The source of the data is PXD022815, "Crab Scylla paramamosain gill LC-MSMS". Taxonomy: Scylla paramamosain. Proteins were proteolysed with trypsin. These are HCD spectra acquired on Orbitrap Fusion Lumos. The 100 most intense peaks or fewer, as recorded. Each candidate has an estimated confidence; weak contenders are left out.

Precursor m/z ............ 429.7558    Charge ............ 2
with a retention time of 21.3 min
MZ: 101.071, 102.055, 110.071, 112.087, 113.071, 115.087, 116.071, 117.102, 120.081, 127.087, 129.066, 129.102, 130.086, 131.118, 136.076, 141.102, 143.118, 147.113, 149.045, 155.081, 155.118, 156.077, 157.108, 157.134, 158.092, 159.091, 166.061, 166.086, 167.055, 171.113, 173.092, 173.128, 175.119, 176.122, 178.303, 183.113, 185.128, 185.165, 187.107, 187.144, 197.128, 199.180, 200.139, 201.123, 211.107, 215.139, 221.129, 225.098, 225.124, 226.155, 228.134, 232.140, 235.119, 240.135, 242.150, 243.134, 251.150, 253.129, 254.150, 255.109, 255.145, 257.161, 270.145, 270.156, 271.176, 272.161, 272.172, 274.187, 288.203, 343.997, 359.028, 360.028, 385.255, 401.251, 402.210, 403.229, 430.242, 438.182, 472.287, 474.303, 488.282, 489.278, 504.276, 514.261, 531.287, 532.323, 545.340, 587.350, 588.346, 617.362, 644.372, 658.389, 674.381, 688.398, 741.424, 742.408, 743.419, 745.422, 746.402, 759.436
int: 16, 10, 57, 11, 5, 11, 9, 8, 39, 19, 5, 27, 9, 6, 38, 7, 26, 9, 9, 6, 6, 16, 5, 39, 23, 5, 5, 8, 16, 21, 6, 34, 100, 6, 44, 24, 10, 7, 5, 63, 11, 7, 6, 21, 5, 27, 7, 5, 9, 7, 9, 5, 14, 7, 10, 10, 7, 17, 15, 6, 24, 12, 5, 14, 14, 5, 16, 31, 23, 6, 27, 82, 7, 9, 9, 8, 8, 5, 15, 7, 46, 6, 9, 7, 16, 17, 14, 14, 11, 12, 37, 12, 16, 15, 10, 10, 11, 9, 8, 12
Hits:
1. ISAVEALR	98%
PTMs: none
Calculated monoisotopic mass: 857.4971 Da
Precursor error: -0.0 ppm
From protein: cyclin-dependent kinase (O3P69_015350, A0AAW0T5W9)
Protein positions: 406-413
Organism: Scylla paramamosain
Residues whose order the peaks leave open: E5-A6
Ions assigned: 175.119 y1, 288.203 y2, 488.282 y4, 587.350 y5, 658.389 y6, 745.422 y7, 201.123 b2, 272.161 b3, 157.108 y1-H2O, 158.092 y1-NH3, 271.176 y2-NH3, 183.113 b2-H2O, 254.150 b3-H2O, 173.128 a2, 102.055 immonium E, 112.087 immonium R-NH3, 176.122 y1 iso1